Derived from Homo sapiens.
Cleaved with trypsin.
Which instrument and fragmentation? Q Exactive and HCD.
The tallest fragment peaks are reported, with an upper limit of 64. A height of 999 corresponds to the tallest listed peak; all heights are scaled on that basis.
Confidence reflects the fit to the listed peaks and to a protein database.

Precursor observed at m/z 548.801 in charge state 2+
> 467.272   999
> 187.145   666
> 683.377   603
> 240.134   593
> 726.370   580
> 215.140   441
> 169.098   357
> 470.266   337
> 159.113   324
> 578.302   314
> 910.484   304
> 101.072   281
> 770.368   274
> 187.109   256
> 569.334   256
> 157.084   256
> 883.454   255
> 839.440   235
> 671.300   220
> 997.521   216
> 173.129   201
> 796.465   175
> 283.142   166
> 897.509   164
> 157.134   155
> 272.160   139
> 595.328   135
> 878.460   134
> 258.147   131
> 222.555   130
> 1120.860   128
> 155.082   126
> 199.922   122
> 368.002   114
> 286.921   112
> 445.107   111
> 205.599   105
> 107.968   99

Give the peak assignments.
y4	467.272
b3-18	240.134
y6	726.370
b2-18	169.098
a2	159.113
y5-17	578.302
y8	910.484
immonium Q	101.072
b2	187.109
y7	839.440
y9	997.521
int. SAL	272.160
y5	595.328
b3	258.147

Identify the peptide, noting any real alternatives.
VSALMQPSQK[Label:13C(6)15N(2)] (99%)

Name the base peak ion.
m/z 467.272 is y4: the last 4 residues (PSQK), charge 1+.

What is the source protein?
Tensin-3 (TNS3, Q68CZ2), residues 148 to 157.

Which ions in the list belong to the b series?
b2 and b3.

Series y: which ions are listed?
y4, y5, y6, y7, y8 and y9.